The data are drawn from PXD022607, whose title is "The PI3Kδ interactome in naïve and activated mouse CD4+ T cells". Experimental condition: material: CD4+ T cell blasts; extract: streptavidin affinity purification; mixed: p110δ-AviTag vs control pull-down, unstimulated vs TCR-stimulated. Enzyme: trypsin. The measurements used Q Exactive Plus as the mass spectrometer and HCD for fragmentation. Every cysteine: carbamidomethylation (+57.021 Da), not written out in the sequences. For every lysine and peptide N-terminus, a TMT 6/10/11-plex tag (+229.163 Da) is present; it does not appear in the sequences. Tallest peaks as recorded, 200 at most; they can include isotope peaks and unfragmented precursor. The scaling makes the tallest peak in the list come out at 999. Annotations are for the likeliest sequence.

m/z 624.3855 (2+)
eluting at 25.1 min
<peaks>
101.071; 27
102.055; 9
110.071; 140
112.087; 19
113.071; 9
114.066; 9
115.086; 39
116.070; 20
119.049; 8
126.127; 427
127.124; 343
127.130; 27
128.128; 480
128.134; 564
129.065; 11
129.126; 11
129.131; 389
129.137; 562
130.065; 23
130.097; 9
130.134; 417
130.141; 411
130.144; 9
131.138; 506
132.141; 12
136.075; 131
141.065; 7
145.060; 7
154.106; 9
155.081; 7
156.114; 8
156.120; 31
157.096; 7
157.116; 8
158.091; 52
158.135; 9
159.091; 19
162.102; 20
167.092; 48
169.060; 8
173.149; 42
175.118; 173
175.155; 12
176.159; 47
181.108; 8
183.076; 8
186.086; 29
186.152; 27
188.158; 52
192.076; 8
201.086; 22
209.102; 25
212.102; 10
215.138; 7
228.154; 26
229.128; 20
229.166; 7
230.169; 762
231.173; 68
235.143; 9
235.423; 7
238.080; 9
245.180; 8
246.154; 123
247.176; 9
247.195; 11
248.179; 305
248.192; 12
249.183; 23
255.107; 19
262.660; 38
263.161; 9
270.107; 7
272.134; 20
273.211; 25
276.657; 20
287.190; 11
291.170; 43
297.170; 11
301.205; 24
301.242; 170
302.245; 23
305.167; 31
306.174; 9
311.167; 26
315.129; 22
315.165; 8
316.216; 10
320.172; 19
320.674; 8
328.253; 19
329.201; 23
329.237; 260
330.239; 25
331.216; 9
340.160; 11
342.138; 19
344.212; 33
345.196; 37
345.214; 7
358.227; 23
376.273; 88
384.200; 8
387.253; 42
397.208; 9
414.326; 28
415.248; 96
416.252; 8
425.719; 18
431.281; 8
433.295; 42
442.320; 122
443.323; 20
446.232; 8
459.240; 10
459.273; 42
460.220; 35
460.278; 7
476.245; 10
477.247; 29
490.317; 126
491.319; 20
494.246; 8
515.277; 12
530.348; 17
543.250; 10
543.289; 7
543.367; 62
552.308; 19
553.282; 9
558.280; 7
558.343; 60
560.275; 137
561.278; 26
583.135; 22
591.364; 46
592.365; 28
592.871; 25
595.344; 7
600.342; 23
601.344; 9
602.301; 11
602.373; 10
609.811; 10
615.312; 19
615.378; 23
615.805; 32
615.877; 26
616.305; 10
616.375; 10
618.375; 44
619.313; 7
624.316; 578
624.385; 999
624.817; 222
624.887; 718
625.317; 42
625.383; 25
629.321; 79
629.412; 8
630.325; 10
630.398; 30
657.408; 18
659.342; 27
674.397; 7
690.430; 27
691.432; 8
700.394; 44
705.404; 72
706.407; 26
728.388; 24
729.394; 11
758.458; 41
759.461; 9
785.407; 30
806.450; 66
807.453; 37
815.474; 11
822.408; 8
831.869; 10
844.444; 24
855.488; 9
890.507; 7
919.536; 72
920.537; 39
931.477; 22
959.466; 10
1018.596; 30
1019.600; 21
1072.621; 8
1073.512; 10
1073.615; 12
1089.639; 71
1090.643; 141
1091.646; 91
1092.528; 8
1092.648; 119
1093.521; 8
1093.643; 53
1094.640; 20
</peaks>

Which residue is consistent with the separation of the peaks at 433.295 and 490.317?
Peak-to-peak difference 57.022; matches glycine (G), residue mass 57.021.

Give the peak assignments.
mz,ion
101.071,immonium Q
126.127,reporter ion
127.124,reporter ion
127.130,reporter ion
128.128,reporter ion
128.134,reporter ion
129.126,reporter ion
129.131,reporter ion
129.137,reporter ion
130.134,reporter ion
130.141,reporter ion
130.144,reporter ion
131.138,reporter ion
132.141,reporter ion isotope
230.169,cleaved tag
231.173,cleaved tag isotope
301.242,a1
302.245,a1 isotope
329.237,b1
330.239,b1 isotope
376.273,y1
414.326,a2
433.295,y2
442.320,b2
443.323,b2 isotope
490.317,y3
491.319,y3 isotope
543.367,b3
615.378,p-H2O^2+
615.877,p-NH3^2+
616.375,p-NH3^2+ isotope
618.375,y4
624.385,p^2+
624.887,p^2+ isotope
625.383,p^2+ 2nd isotope
630.398,b4
705.404,y5
706.407,y5 isotope
758.458,b5
759.461,b5 isotope
806.450,y6
807.453,y6 isotope
815.474,b6
919.536,y7
920.537,y7 isotope

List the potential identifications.
VITSQGGK
Assignment confidence: secure, 99%

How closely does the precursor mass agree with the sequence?
The deviation from the calculated m/z of 624.3898 is -6.9 ppm.

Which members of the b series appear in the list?
b1, b2, b3, b4, b5 and b6.